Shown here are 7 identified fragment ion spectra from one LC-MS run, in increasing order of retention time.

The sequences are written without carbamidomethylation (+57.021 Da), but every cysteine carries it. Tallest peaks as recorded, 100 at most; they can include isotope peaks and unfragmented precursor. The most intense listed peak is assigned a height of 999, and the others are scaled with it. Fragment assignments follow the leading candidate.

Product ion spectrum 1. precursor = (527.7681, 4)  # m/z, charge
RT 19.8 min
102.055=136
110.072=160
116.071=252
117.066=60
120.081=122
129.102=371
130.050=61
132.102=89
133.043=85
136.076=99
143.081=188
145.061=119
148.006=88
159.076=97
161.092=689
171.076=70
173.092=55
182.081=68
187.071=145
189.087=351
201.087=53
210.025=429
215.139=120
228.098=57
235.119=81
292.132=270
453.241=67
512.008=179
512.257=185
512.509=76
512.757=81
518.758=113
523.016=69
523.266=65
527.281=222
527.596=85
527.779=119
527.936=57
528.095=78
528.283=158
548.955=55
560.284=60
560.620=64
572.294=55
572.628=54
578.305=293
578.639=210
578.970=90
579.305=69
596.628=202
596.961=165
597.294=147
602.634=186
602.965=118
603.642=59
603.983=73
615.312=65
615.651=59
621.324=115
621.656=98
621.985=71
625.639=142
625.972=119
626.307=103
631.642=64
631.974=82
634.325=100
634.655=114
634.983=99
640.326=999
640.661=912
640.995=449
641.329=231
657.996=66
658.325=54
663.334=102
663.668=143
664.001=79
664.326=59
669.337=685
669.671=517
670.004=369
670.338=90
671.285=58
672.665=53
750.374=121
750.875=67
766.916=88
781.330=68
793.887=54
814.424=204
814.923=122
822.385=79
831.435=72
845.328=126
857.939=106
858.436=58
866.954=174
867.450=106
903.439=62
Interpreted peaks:
| m/z | ion |
|---|---|
| 132.102 | y1 +L |
| 292.132 | y2 +C |
| 453.241 | y7 2+ |
| 766.916 | y12 2+ |
| 831.435 | y13 2+ +E |
| 866.954 | y14 2+ +A |
| 578.305 | y14 3+ |
| 621.324 | y15 3+ +E |
| 640.326 | y16 3+ +G |
| 669.337 | y17 3+ +S |
| 189.087 | b2 +TS |
| 171.076 | b2-H2O |
| 228.098 | b3-H2O |
| 161.092 | a2 |
| 523.016 | prec-H2O 4+ |
| 523.266 | prec-NH3 4+ |
| 102.055 | imm(E) |
| 133.043 | imm(C(cam)) |
| 578.639 | y14 3+ isotope |
| 578.970 | y14 3+ 2nd isotope |
| 579.305 | y14 3+ 3rd isotope |
| 621.656 | y15 3+ isotope |
| 621.985 | y15 3+ 2nd isotope |
| 640.661 | y16 3+ isotope |
| 640.995 | y16 3+ 2nd isotope |
| 641.329 | y16 3+ 3rd isotope |
| 669.671 | y17 3+ isotope |
| 670.004 | y17 3+ 2nd isotope |
| 670.338 | y17 3+ 3rd isotope |
| 867.450 | y14 2+ isotope |
Sequence: TSGEAEQQRKSKEIDKCL isolated at M+1
Confidence in the match: firm
Explained intensity: 49%
Protein match: Guanine nucleotide-binding protein subunit alpha-13 (GNA13, Q14344)
Protein positions: 21-38

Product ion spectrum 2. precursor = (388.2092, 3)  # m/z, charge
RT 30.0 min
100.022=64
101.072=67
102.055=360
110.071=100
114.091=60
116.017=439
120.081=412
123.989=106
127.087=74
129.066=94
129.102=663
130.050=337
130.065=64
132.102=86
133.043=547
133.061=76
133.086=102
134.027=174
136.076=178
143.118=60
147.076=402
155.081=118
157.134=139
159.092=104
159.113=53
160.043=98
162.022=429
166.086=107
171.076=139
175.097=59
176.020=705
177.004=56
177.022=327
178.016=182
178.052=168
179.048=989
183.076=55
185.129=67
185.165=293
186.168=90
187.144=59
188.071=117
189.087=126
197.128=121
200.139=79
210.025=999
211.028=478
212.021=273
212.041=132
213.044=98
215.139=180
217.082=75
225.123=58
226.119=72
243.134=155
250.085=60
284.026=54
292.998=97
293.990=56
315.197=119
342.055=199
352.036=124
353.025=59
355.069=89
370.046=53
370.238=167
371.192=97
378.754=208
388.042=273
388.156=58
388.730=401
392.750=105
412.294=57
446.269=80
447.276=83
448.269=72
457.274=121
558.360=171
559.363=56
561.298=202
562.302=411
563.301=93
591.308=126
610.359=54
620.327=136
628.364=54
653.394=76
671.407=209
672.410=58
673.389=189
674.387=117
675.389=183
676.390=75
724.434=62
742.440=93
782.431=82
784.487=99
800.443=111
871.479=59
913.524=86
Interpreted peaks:
| m/z | ion |
|---|---|
| 179.048 | y1 +C |
| 250.085 | y2 +A |
| 200.139 | b2 +KA |
| 671.407 | b6 |
| 784.487 | b7 +I |
| 392.750 | b7 2+ |
| 913.524 | b8 +E |
| 457.274 | b8 2+ |
| 653.394 | b6-H2O |
| 448.269 | b8-H2O 2+ |
| 102.055 | imm(E) |
| 133.043 | imm(C(cam)) |
| 672.410 | b6 isotope |
Sequence: KAKTLEIEAC
Confidence in the match: good
Explained intensity: 17%
Protein match: Neurofilament light polypeptide (NEFL, P07196)
Protein positions: 313-322

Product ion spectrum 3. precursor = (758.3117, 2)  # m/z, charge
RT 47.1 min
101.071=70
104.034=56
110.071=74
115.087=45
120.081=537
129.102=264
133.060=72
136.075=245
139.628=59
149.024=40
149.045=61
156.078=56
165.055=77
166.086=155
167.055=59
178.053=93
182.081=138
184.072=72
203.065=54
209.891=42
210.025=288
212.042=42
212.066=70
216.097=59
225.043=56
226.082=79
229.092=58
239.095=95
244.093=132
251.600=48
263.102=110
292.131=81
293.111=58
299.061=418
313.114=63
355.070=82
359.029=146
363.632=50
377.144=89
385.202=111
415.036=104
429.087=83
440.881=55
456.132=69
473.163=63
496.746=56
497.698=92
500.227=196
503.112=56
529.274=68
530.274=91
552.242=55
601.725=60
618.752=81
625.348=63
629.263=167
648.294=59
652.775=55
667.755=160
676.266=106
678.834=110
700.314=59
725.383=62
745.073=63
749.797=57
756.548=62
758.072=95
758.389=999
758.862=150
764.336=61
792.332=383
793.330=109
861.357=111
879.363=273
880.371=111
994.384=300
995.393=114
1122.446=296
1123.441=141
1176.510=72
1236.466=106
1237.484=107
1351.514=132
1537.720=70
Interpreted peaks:
| m/z | ion |
|---|---|
| 166.086 | y1 +F |
| 385.202 | b3 +RPM |
| 500.227 | b4 +D |
| 629.263 | b5 +E |
| 792.332 | b6 +Y |
| 879.363 | b7 +S |
| 994.384 | b8 +N[Deamidated] |
| 497.698 | b8 2+ |
| 1122.446 | b9 +Q |
| 618.752 | b10 2+ +N |
| 263.102 | y2-NH3 |
| 377.144 | y3-NH3 |
| 861.357 | b7-H2O |
| 764.336 | a6 |
| 749.797 | prec-NH3 2+ |
| 101.071 | imm(Q) |
| 120.081 | imm(F) |
| 136.075 | imm(Y) |
| 793.330 | b6 isotope |
| 880.371 | b7 isotope |
| 995.393 | b8 isotope |
| 1123.441 | b9 isotope |
Sequence: RPMDEYSN[Deamidated]QNNF
Confidence in the match: firm
Explained intensity: 37%
Protein match: Major prion protein (PRNP, P04156)
Protein positions: 164-175

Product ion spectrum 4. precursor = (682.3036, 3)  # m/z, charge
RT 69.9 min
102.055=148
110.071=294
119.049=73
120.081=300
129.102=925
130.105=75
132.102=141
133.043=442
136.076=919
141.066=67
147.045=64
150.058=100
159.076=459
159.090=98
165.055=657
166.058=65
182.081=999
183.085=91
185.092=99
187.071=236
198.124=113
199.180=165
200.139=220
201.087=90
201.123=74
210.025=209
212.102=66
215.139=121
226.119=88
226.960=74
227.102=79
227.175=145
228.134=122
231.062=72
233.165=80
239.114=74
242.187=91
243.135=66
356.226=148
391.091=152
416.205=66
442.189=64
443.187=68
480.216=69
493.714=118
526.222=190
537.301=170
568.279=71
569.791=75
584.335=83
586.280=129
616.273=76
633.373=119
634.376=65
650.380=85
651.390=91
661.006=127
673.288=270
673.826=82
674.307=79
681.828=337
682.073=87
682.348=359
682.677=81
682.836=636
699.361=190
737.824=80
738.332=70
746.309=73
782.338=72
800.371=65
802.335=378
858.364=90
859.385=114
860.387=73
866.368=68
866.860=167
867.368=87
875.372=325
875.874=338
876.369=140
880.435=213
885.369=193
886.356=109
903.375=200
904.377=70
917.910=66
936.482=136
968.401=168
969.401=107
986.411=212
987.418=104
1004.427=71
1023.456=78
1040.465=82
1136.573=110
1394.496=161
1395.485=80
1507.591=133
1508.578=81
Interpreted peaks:
| m/z | ion |
|---|---|
| 182.081 | y1 +Y |
| 537.301 | y4 +KNI |
| 650.380 | y5 +I |
| 880.435 | y7 +DD |
| 1040.465 | y8 +C |
| 187.071 | b2 +DA |
| 526.222 | b5 +TTH |
| 673.288 | b6 +F |
| 802.335 | b7 +E |
| 903.375 | b8 +T |
| 1004.427 | b9 +T |
| 1394.496 | b12 +CDD |
| 1507.591 | b13 +I |
| 875.372 | b15 2+ +KN |
| 1023.456 | y8-NH3 |
| 885.369 | b8-H2O |
| 443.187 | b8-H2O 2+ |
| 986.411 | b9-H2O |
| 493.714 | b9-H2O 2+ |
| 866.368 | b15-H2O 2+ |
| 866.860 | b15-NH3 2+ |
| 159.076 | a2 |
| 200.139 | internal-NI-CO |
| 228.134 | internal-NI |
| 239.114 | internal-TH |
| 242.187 | internal-IK |
| 356.226 | internal-IKN |
| 391.091 | internal-CDD |
| 102.055 | imm(E) |
| 110.071 | imm(H) |
| 120.081 | imm(F) |
| 133.043 | imm(C(cam)) |
| 136.076 | imm(Y) |
| 183.085 | y1 isotope |
| 651.390 | y5 isotope |
| 867.368 | b15-NH3 2+ isotope |
| 875.874 | b15 2+ isotope |
| 876.369 | b15 2+ 2nd isotope |
| 904.377 | b8 isotope |
| 987.418 | b9-H2O isotope |
Sequence: DATTHFETTCDDIKNIY isolated at M+1
Confidence in the match: firm
Explained intensity: 52%
Protein match: Rab GDP dissociation inhibitor beta (GDI2, P50395)
Protein positions: 405-421

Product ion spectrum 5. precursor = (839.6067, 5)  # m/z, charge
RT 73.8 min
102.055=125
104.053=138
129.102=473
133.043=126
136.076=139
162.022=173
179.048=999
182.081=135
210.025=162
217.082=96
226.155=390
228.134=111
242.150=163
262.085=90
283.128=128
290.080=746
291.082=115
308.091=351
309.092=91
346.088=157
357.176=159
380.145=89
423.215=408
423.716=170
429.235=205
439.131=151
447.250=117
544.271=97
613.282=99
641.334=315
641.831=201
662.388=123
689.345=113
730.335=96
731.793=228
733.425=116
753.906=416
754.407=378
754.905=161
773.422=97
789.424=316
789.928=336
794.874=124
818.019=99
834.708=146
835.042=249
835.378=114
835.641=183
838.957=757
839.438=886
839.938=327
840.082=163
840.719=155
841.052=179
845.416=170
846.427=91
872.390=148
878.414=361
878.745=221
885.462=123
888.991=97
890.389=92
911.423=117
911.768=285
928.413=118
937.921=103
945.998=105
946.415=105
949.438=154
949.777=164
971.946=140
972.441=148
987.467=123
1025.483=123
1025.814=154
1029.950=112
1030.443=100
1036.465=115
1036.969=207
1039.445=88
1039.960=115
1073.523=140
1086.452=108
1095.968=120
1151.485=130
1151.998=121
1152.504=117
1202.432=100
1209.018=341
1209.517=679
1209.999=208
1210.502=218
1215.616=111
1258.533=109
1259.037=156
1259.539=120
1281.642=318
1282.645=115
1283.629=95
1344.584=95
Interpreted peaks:
| m/z | ion |
|---|---|
| 845.416 | y7 |
| 423.215 | y7 2+ |
| 1281.642 | y11 |
| 641.334 | y11 2+ |
| 753.906 | y13 2+ +PK |
| 789.424 | y14 2+ +A |
| 945.998 | y17 2+ +DVV |
| 689.345 | b6 |
| 885.462 | b8 +PV |
| 544.271 | b10 2+ +MA |
| 1215.616 | b11 +Q |
| 971.946 | b17 2+ |
| 1036.465 | b18 2+ +E |
| 1151.485 | b20 2+ +DD |
| 1209.018 | b21 2+ +D |
| 1258.533 | b22 2+ +V |
| 872.390 | b23 3+ +V |
| 928.413 | b25 3+ +AP |
| 1073.523 | b29 3+ |
| 346.088 | internal-DDD |
| 613.282 | internal-PEEEK |
| 102.055 | imm(E) |
| 104.053 | imm(M) |
| 423.716 | y7 2+ isotope |
| 641.831 | y11 2+ isotope |
| 754.407 | y13 2+ isotope |
| 754.905 | y13 2+ 2nd isotope |
| 789.928 | y14 2+ isotope |
| 846.427 | y7 isotope |
| 972.441 | b17 2+ isotope |
| 1036.969 | b18 2+ isotope |
| 1209.517 | b21 2+ isotope |
| 1259.037 | b22 2+ isotope |
| 1259.539 | b22 2+ 2nd isotope |
| 1282.645 | y11 isotope |
Sequence: TKETQTPVMAQPKEDEEEDDDVVAPKPPIEPEEEKTL isolated at M+2
Confidence in the match: good
Explained intensity: 35%
Protein match: Cytoplasmic dynein 1 intermediate chain 2 (DYNC1I2, Q13409)
Protein positions: 157-193

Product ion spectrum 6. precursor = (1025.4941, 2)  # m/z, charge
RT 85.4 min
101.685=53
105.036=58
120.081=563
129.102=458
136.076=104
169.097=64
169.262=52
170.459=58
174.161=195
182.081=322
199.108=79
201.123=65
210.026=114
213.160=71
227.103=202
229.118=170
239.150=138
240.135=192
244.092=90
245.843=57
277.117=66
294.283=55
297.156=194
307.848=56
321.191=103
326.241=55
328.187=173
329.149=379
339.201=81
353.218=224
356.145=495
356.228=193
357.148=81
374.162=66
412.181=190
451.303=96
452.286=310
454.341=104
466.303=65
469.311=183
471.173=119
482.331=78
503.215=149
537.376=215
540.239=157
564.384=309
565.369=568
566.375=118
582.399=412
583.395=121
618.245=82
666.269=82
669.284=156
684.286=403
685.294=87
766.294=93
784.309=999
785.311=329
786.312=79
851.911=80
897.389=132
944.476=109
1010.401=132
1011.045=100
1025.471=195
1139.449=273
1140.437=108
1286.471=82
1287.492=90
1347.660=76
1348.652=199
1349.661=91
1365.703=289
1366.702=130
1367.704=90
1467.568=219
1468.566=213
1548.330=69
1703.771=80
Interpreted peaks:
| m/z | ion |
|---|---|
| 182.081 | y1 +Y |
| 329.149 | y2 +F |
| 684.286 | y5 +PEE |
| 356.228 | b3 +QKV |
| 469.311 | b4 +L |
| 582.399 | b5 +L |
| 1365.703 | b12 |
| 666.269 | y5-H2O |
| 239.150 | b2-H2O |
| 240.135 | b2-NH3 |
| 339.201 | b3-NH3 |
| 451.303 | b4-H2O |
| 452.286 | b4-NH3 |
| 564.384 | b5-H2O |
| 565.369 | b5-NH3 |
| 851.911 | b15-H2O 2+ |
| 169.097 | internal-PA |
| 199.108 | internal-PE-CO |
| 213.160 | internal-VL |
| 227.103 | internal-PE |
| 244.092 | internal-QD |
| 277.117 | internal-EF |
| 297.156 | internal-PAQ |
| 326.241 | internal-VLL |
| 356.145 | internal-PEE |
| 412.181 | internal-PAQD |
| 454.341 | internal-KVLL |
| 471.173 | internal-EDPE |
| 503.215 | internal-PEEF |
| 540.239 | internal-PAQDQ |
| 669.284 | internal-PAQDQE |
| 120.081 | imm(F) |
| 136.076 | imm(Y) |
| 357.148 | internal-PEE isotope |
| 566.375 | b5-NH3 isotope |
| 685.294 | y5 isotope |
| 1366.702 | b12 isotope |
| 1367.704 | b12 2nd isotope |
Sequence: QKVLLPAQDQEDPEEFY isolated at M+1
Confidence in the match: good
Explained intensity: 54%
Protein match: UBX domain-containing protein 6 (UBXN6, Q9BZV1)
Protein positions: 224-240

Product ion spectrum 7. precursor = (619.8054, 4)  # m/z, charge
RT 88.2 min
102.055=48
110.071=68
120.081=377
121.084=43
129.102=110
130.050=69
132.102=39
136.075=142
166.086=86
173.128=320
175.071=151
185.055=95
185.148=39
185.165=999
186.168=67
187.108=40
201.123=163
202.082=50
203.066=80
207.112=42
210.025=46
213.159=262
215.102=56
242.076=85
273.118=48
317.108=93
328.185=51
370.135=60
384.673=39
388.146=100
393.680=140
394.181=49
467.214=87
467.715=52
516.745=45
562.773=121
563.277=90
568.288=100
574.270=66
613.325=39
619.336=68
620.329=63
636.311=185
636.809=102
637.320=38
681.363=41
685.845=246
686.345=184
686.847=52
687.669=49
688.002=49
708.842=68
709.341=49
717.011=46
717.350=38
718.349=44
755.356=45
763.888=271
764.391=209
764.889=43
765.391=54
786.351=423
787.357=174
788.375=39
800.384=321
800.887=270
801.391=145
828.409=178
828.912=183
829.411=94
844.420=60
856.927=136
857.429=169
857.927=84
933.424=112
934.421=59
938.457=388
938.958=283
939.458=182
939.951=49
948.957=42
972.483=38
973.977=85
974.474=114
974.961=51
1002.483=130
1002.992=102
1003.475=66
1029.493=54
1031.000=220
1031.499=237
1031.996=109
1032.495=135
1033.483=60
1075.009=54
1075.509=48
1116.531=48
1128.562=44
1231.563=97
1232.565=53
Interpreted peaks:
| m/z | ion |
|---|---|
| 166.086 | y1 +F |
| 574.270 | y4 +RDH |
| 786.351 | y6 +PD |
| 393.680 | y6 2+ |
| 933.424 | y7 +F |
| 467.214 | y7 2+ |
| 516.745 | y8 2+ +V |
| 800.384 | y13 2+ |
| 856.927 | y14 2+ +L |
| 938.457 | y15 2+ +Y |
| 973.977 | y16 2+ +A |
| 1002.483 | y17 2+ +G |
| 1031.000 | y18 2+ +G |
| 687.669 | y18 3+ |
| 213.159 | b2 +LV |
| 328.185 | b3 +D |
| 384.673 | y6-H2O 2+ |
| 185.165 | a2 |
| 175.071 | internal-DS-CO |
| 185.055 | internal-DS-H2O |
| 187.108 | internal-VD-CO |
| 202.082 | internal-SGG |
| 203.066 | internal-DS |
| 215.102 | internal-VD |
| 273.118 | internal-SGGA |
| 317.108 | internal-DSGG |
| 110.071 | imm(H) |
| 120.081 | imm(F) |
| 136.075 | imm(Y) |
| 121.084 | imm(F) isotope |
| 186.168 | a2 isotope |
| 394.181 | y6 2+ isotope |
| 467.715 | y7 2+ isotope |
| 688.002 | y18 3+ isotope |
| 787.357 | y6 isotope |
| 800.887 | y13 2+ isotope |
| 801.391 | y13 2+ 2nd isotope |
| 857.429 | y14 2+ isotope |
| 857.927 | y14 2+ 2nd isotope |
| 934.421 | y7 isotope |
| 938.958 | y15 2+ isotope |
| 939.458 | y15 2+ 2nd isotope |
| 974.474 | y16 2+ isotope |
| 1002.992 | y17 2+ isotope |
| 1031.499 | y18 2+ isotope |
| 1031.996 | y18 2+ 2nd isotope |
| 1032.495 | y18 2+ 3rd isotope |
Sequence: LVDSGGAYLPRQADVFPDRDHF isolated at M+1
Confidence in the match: firm
Explained intensity: 61%
Protein match: Methylcrotonoyl-CoA carboxylase beta chain, mitochondrial (MCCC2, Q9HCC0)
Protein positions: 170-191

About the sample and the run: The biological material was derived from Homo sapiens. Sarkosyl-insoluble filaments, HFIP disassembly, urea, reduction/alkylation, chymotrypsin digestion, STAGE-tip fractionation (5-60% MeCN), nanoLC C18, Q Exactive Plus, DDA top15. Conditions of this sample: material: prefrontal cortex, sarkosyl-insoluble filament extract; clinical group: FTLD-TDP type C; extract: sarkosyl-insoluble, chymotrypsin digest; fraction: 1. The digesting enzyme was chymotrypsin. Instrument: Q Exactive Plus, HCD.